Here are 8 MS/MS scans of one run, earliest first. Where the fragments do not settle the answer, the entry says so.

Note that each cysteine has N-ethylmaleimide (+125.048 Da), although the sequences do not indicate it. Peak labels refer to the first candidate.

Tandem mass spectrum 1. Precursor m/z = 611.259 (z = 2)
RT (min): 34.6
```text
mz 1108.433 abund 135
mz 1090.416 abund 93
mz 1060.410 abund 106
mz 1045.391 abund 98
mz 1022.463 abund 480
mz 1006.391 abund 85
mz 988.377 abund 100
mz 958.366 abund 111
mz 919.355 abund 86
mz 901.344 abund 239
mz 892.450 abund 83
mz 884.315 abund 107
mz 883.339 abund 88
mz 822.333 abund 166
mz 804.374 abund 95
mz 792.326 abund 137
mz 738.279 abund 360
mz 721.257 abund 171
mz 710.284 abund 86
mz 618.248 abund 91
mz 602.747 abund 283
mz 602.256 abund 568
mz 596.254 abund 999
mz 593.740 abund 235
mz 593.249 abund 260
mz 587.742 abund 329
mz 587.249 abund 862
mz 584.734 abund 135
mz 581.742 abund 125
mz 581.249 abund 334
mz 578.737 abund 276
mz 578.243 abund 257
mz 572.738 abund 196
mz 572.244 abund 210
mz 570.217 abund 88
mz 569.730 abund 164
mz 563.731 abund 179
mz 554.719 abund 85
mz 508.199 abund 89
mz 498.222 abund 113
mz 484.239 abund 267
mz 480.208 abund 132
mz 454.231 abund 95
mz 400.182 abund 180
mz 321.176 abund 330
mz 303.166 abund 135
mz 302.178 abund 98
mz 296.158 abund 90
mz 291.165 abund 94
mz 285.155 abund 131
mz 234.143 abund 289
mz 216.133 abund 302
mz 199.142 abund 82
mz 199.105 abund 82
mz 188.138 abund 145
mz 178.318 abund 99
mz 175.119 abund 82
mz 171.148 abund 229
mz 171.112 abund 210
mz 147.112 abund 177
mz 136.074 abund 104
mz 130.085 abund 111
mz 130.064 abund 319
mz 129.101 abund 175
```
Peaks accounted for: nothing assigned
Suggested sequence: unknown

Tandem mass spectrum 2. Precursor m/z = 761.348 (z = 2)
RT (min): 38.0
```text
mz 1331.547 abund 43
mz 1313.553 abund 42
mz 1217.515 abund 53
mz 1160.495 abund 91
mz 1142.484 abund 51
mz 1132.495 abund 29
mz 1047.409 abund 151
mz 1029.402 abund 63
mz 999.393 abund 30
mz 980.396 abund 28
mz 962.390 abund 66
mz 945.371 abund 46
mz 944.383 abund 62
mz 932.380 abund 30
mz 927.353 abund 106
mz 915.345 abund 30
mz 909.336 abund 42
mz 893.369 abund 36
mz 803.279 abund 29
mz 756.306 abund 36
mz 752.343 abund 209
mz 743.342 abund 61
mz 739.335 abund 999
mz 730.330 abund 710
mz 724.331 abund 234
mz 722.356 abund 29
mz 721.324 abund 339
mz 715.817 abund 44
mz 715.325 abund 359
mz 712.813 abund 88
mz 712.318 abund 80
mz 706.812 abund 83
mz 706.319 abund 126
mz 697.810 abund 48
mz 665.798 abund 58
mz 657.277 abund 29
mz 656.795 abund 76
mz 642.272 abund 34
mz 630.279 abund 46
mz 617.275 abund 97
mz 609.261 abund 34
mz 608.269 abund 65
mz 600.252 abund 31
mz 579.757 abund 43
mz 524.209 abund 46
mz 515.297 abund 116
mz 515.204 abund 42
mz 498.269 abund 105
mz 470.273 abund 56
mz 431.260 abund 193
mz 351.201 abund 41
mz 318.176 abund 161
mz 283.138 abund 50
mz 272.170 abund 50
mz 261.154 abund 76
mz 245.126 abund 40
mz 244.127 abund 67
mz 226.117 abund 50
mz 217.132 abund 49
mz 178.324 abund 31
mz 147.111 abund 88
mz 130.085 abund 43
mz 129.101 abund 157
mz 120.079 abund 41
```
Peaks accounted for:
mz,ion
147.111,y1+ +K
261.154,y2+ +N
318.176,y3+ +G
431.260,y4+ +L
756.306,y7+ +GED(+23.96)
893.369,y8+ +H
980.396,y9+ +S
245.126,b2+ +FP
129.101,y1-H2O+
130.085,y1-NH3+
244.127,y2-NH3+
962.390,y9-H2O+
579.757,y11-H2O++
630.279,y12-H2O++
217.132,a2+
752.343,prec-H2O++
120.079,imm F
Suggested sequence: FPTPVSHGEDLGNK with an aluminium ion in place of three protons (+23.958 Da); the site is not settled, probability 90%

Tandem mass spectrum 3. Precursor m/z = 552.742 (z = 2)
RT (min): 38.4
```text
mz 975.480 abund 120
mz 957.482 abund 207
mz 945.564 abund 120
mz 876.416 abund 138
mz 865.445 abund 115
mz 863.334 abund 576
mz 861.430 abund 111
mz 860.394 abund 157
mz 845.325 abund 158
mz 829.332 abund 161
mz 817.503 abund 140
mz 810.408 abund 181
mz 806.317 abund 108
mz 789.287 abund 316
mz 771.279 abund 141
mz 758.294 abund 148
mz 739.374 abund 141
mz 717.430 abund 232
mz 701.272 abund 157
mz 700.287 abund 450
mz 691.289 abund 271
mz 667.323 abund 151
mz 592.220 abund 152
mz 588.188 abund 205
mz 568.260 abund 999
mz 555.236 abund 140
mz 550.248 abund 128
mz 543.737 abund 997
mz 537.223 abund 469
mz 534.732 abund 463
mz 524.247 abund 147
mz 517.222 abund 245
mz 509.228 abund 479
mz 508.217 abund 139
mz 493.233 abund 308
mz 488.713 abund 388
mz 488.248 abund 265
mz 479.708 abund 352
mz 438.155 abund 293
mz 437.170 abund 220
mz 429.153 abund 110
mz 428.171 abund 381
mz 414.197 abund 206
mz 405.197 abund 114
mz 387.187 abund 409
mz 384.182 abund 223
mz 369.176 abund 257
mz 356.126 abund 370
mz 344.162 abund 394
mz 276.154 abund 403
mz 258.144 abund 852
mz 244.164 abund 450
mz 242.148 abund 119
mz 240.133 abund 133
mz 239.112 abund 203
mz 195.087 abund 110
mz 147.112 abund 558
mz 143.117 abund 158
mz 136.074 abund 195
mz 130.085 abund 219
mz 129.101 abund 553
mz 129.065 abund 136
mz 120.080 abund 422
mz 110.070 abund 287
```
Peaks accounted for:
mz,ion
147.112,y1+ +K
276.154,y2+ +E
405.197,y3+ +E
568.260,y4+ +Y
667.323,y5+ +V
806.317,y6+ +D(+23.96)
863.334,y7+ +G
488.713,y8++ +L
517.222,y9++ +G
129.065,b2+ +AG
242.148,b3+ +L
438.155,b5+ +GD(+23.96)
537.223,b6+ +V
700.287,b7+ +Y
829.332,b8+ +E
129.101,y1-H2O+
130.085,y1-NH3+
258.144,y2-H2O+
387.187,y3-H2O+
550.248,y4-H2O+
789.287,y6-NH3+
845.325,y7-H2O+
479.708,y8-H2O++
508.217,y9-H2O++
509.228,a6+
543.737,prec-H2O++
136.074,imm Y
Suggested sequence: AGLGDVYEEK with an aluminium ion in place of three protons (+23.958 Da) (unlocalised), probability 90%

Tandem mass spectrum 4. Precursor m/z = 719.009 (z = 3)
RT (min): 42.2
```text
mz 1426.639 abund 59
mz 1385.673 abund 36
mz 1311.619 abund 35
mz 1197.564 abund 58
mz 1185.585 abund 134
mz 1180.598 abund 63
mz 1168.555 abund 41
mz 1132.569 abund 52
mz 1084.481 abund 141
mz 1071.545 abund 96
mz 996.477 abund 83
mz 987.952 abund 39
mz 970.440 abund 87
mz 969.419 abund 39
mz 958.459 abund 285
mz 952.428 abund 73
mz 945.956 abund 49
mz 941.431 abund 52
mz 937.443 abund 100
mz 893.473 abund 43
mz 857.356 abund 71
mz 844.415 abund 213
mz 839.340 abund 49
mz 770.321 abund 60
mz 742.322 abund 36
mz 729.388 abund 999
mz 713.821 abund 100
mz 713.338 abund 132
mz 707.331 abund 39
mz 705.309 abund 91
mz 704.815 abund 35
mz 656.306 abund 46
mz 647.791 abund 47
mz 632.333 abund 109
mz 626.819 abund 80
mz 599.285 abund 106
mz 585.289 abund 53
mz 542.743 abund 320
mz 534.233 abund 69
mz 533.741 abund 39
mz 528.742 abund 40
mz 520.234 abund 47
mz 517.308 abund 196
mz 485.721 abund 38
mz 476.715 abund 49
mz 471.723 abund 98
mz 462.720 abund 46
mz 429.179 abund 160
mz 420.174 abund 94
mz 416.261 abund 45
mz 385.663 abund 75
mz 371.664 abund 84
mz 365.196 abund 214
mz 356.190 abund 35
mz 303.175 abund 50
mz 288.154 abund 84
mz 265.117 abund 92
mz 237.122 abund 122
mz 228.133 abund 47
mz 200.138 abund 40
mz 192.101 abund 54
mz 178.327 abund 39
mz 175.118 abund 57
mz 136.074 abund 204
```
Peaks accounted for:
mz,ion
175.118,y1+ +R
303.175,y2+ +Q
416.261,y3+ +L
517.308,y4+ +T
632.333,y5+ +D
729.388,y6+ +P
365.196,y6++
844.415,y7+ +D
958.459,y8+ +N
1071.545,y9+ +L
1185.585,y10+ +N
945.956,y16++
996.477,y17++ +T
265.117,b2+ +YT
770.321,b6+
385.663,b6++
857.356,b7+ +S
429.179,b7++
970.440,b8+ +I
485.721,b8++
1084.481,b9+ +N
542.743,b9++
1197.564,b10+ +L
599.285,b10++
656.306,b11++ +N
1426.639,b12+ +D
713.821,b12++
356.190,y6-H2O++
941.431,y8-NH3+
1168.555,y10-NH3+
937.443,y16-NH3++
839.340,b7-H2O+
420.174,b7-H2O++
952.428,b8-H2O+
476.715,b8-H2O++
533.741,b9-H2O++
534.233,b9-NH3++
647.791,b11-NH3++
704.815,b12-H2O++
705.309,b12-NH3++
237.122,a2+
742.322,a6+
713.338,prec-NH3+++
200.138,int IN-CO
228.133,int IN
136.074,imm Y
Suggested sequence: YTH(+15.99)QSHSINLNDPDTLQR, probability 35%; or YTHQSH(+15.99)SINLNDPDTLQR, probability 35%; or anything else, probability 30%

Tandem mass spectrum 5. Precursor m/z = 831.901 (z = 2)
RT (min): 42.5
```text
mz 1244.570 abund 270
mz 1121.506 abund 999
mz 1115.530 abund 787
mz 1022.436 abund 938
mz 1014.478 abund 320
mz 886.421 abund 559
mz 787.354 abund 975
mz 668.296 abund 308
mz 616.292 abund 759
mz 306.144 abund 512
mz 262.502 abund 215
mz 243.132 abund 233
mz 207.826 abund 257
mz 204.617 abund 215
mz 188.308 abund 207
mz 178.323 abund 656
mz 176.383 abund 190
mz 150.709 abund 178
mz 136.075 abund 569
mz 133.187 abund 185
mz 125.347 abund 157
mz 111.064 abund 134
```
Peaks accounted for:
mz,ion
616.292,y6+
787.354,y8+ +GN
886.421,y9+ +V
1014.478,y10+ +Q
1115.530,y11+ +T
1244.570,y12+ +E
306.144,b3+ +AAY
243.132,int LE
136.075,imm Y
Suggested sequence: AAYLETQVGNPEGADK, probability 90%
Residues whose order the peaks leave open: A1-Y3, G9-N10, P11-K16

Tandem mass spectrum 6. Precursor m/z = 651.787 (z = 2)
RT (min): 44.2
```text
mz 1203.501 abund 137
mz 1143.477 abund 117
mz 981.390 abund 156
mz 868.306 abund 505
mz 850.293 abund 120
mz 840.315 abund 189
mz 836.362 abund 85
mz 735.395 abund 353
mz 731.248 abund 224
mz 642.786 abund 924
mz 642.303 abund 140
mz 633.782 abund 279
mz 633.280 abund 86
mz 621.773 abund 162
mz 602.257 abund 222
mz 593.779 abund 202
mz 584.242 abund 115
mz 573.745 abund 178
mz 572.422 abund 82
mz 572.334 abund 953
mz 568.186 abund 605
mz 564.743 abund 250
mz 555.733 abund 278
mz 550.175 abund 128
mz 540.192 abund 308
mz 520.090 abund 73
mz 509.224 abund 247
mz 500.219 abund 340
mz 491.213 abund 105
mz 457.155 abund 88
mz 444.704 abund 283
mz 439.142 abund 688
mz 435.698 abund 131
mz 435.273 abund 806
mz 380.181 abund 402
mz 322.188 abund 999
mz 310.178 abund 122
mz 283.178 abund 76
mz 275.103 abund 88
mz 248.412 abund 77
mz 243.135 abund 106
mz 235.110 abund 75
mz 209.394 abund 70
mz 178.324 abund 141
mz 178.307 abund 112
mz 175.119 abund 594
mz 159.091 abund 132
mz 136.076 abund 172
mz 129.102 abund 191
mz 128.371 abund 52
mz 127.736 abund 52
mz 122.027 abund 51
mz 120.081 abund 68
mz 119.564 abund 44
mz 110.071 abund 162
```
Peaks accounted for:
mz,ion
175.119,y1+ +R
322.188,y2+ +F
435.273,y3+ +I
572.334,y4+ +H
735.395,y5+ +Y
573.745,y8++ +E(+23.96)EE
1203.501,y9+ +G
602.257,y9++
439.142,b4+
568.186,b5+ +E
731.248,b6+ +Y
868.306,b7+ +H
981.390,b8+ +I
550.175,b5-H2O+
850.293,b7-H2O+
555.733,b9-H2O++
129.102,a2+
540.192,a5+
840.315,a7+
642.786,prec-H2O++
110.071,imm H
120.081,imm F
136.076,imm Y
Suggested sequence: VGEEEYHIFR with an aluminium ion in place of three protons (+23.958 Da) (unlocalised), probability 90%

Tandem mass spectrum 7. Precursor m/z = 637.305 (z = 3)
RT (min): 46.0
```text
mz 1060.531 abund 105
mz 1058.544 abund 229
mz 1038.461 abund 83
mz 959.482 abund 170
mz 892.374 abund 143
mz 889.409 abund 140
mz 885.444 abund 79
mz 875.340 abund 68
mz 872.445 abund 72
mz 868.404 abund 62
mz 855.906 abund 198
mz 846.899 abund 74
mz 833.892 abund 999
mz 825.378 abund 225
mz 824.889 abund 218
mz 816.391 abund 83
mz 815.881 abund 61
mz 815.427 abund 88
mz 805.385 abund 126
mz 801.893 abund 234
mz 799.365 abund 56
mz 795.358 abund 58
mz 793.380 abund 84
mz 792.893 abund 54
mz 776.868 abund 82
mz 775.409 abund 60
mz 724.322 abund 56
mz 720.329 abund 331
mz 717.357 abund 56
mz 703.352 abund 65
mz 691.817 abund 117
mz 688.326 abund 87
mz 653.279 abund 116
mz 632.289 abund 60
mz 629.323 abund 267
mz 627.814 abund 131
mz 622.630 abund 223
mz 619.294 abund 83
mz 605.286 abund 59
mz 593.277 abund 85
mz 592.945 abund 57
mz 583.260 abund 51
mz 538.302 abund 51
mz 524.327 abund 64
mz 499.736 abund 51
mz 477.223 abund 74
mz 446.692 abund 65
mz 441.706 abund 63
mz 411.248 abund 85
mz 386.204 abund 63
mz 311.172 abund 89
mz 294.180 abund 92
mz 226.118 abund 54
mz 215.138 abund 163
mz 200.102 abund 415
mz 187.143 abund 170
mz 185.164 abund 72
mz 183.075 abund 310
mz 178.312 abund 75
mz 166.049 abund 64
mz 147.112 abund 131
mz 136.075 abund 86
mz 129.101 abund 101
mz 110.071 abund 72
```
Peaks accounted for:
mz,ion
147.112,y1+ +K
653.279,y5+
724.322,y6+ +A
795.358,y7+ +A
691.817,y13++
855.906,y17++
200.102,b2+ +AQ
129.101,y1-H2O+
892.374,y8-NH3+
446.692,y8-NH3++
846.899,y17-H2O++
183.075,b2-NH3+
799.365,b9-H2O+
Suggested sequence: AQGGLTAAM(+15.99)LANAAPQEQK with an aluminium ion in place of three protons (+23.958 Da); the site is not settled, probability 40%; or anything else, probability 60%

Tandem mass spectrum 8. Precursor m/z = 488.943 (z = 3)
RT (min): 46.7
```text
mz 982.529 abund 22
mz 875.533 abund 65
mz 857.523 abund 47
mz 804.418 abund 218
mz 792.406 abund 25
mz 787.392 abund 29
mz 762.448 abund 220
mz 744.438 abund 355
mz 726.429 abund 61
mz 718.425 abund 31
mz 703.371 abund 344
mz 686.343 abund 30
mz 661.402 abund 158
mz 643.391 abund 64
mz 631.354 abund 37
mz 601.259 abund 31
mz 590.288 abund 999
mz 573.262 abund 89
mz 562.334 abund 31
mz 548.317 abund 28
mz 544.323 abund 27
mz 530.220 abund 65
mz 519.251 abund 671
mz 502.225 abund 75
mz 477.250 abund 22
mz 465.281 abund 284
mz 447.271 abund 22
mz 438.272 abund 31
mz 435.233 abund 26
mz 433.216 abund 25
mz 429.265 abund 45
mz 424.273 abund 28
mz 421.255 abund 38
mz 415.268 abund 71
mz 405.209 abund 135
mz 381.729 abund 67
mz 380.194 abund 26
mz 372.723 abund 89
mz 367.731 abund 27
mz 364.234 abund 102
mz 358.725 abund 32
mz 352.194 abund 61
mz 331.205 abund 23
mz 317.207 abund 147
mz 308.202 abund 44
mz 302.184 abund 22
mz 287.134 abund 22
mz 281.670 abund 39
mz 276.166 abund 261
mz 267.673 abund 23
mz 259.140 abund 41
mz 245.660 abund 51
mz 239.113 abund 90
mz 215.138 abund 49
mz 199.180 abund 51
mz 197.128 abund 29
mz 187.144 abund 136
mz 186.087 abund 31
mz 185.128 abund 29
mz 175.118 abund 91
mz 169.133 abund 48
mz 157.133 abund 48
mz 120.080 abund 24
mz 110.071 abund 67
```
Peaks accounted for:
mz,ion
175.118,y1+ +R
276.166,y2+ +T
405.209,y3+ +E
519.251,y4+ +N
590.288,y5+ +A
703.371,y6+ +L
804.418,y7+ +T
364.234,b3+ +LLH
465.281,b4+ +T
562.334,b5+ +P
281.670,b5++
661.402,b6+ +V
331.205,b6++
762.448,b7+ +T
381.729,b7++
875.533,b8+ +L
438.272,b8++
259.140,y2-NH3+
502.225,y4-NH3+
573.262,y5-NH3+
287.134,y5-NH3++
686.343,y6-NH3+
787.392,y7-NH3+
982.529,y9-H2O+
447.271,b4-H2O+
544.323,b5-H2O+
643.391,b6-H2O+
744.438,b7-H2O+
372.723,b7-H2O++
857.523,b8-H2O+
429.265,b8-H2O++
199.180,a2+
157.133,int LA-CO
169.133,int PV-CO
185.128,int LA
186.087,int AN
187.144,int TL-CO
197.128,int PV
215.138,int TL
239.113,int HT
352.194,int LHT
435.233,int HTPV
110.071,imm H
Suggested sequence: LLHTPVTLANETR, probability 99%
Residues whose order the peaks leave open: L1-H3

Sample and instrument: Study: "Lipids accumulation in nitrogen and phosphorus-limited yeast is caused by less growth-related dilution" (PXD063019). Organisms in this study: Yarrowia lipolytica and Rhodotorula toruloides. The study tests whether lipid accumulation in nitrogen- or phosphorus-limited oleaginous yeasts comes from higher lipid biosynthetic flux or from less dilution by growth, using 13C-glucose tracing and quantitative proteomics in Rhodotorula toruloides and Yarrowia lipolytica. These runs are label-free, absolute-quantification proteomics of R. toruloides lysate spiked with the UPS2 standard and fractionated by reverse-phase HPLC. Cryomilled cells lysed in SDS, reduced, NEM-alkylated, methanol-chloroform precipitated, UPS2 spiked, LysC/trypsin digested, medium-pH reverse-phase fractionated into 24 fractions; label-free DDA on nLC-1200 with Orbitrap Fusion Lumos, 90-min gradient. The sample was digested using trypsin. Method used for fragmentation: HCD.